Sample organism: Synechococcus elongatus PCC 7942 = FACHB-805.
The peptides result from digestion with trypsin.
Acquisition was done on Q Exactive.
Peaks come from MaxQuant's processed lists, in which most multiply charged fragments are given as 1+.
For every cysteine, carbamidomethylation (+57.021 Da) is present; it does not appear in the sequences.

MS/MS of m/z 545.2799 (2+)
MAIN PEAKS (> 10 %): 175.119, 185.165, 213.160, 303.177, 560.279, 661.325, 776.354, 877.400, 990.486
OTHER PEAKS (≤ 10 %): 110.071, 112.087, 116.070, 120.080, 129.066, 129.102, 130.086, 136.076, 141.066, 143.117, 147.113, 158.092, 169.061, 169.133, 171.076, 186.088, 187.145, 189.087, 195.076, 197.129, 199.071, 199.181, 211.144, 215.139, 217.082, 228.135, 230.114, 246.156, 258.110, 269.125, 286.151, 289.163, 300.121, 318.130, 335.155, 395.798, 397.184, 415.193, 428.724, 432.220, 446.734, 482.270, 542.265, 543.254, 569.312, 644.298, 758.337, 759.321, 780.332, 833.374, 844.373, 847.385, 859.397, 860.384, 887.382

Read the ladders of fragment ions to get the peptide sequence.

The precursor m/z of 545.2799 at charge 2+ translates to a neutral mass of 1088.545 Da.

y series, reading in from the C-terminus, initial value water plus a proton (19.018):
y1 175.119: +156.101 = R
y2 303.177: +128.058 = Q
y3 432.220: +129.043 = E
y4 560.279: +128.059 = Q
y5 661.325: +101.046 = T
y6 776.354: +115.029 = D
y7 877.400: +101.046 = T
y8 990.486: +113.086 = L/I
What is left from the last y ion to MH+: 99.07 = V

Spectrum assigned to VLTDTQEQR (calc. 1088.546 Da). Caveat: nothing in these steps tells L from I.

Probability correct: 0.99
Identified fragments:
175.119,y(1)
303.177,y(2)
432.220,y(3)
560.279,y(4)
661.325,y(5)
776.354,y(6)
877.400,y(7)
990.486,y(8)
213.160,b(2)
158.092,y(1)-17
286.151,y(2)-17
415.193,y(3)-17
542.265,y(4)-18
543.254,y(4)-17
644.298,y(5)-17
758.337,y(6)-18
759.321,y(6)-17
859.397,y(7)-18
185.165,a(2)
187.145,internal-LT-28
189.087,internal-TD-28
197.129,internal-LT-18
199.071,internal-TD-18
215.139,internal-LT
217.082,internal-TD
230.114,internal-TQ
258.110,internal-QE
300.121,internal-TDT-18
318.130,internal-TDT
112.087,R-17 immonium